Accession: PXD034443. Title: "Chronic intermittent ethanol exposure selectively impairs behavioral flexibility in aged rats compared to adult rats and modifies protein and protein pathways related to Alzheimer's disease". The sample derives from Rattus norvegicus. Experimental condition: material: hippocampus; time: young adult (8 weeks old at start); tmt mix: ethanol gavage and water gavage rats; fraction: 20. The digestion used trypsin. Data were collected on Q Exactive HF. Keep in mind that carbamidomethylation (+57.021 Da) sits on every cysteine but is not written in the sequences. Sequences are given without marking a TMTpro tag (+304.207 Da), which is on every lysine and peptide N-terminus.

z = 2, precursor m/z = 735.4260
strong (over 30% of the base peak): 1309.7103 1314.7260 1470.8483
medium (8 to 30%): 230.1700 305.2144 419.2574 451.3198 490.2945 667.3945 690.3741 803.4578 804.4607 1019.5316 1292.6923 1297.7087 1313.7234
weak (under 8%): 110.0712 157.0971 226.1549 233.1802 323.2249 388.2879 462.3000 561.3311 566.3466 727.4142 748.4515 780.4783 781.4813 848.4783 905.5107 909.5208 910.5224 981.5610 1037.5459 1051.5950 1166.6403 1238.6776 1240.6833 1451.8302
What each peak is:
451.3198	y1 +K
566.3466	y2 +D
667.3945	y3 +T
780.4783	y4 +I
909.5208	y5 +E
1051.5950	y7 +AA
419.2574	b1 +N
490.2945	b2 +A
561.3311	b3 +A
690.3741	b4 +E
803.4578	b5 +I
1019.5316	b7 +TD
462.3000	a2
305.2144	tag ion
Plausible peptides:
1. NAAEITDK - almost certain
Precursor error: -0.5 ppm; Intensity explained: 32%; Specificity: one end was not made by the enzyme